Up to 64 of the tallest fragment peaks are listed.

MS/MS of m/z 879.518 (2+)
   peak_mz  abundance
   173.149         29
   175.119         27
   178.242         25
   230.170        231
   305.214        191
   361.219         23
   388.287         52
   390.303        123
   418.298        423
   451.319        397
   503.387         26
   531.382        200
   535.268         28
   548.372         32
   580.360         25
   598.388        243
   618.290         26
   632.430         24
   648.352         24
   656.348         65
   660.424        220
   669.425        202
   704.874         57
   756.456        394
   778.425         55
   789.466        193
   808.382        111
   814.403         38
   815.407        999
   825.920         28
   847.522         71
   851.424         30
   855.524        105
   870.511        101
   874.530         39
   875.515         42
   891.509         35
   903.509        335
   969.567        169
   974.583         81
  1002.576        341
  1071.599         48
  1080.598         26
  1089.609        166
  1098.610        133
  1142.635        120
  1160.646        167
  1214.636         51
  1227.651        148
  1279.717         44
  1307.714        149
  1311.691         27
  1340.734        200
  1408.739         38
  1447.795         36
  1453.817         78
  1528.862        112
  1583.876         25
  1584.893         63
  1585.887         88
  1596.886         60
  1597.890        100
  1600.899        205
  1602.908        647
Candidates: {"[+304.2071]-LLEENVSAFK[+304.2071]": 0.99}
Chemical formula: C68[13C]14H134N14[15N]4O23
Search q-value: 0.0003
From protein: Structural maintenance of chromosomes protein 4 (SMC4, Q9NTJ3)
Measured neutral mass: 1757.021 Da
Ion assignments: 451.319 is y1 +K[+304.2071], 598.388 is y2 +F, 669.425 is y3 +A, 756.456 is y4 +S, 855.524 is y5 +V, 969.567 is y6 +N, 1098.610 is y7 +E, 1227.651 is y8 +E, 1340.734 is y9 +L, 418.298 is b1 +[+304.2071]-L, 531.382 is b2 +L, 660.424 is b3 +E, 789.466 is b4 +E, 903.509 is b5 +N, 1002.576 is b6 +V, 1089.609 is b7 +S, 1160.646 is b8 +A, 1307.714 is b9 +F, 1080.598 is y7-H2O, 1071.599 is b7-H2O, 1142.635 is b8-H2O, 390.303 is a1, 503.387 is a2, 632.430 is a3, 875.515 is a5, 974.583 is a6, 1279.717 is a9, 870.511 is prec-H2O²⁺, 305.214 is tag ion

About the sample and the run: Source organism: Homo sapiens. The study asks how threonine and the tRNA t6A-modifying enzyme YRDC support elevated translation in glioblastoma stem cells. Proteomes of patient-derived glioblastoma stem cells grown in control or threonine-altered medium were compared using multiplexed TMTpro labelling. Sample conditions: strain: GSC456; material: glioblastoma stem cells; health: glioblastoma; fraction: 04. Protein cleavage by trypsin. Data were collected with HCD fragmentation on Orbitrap Fusion Lumos.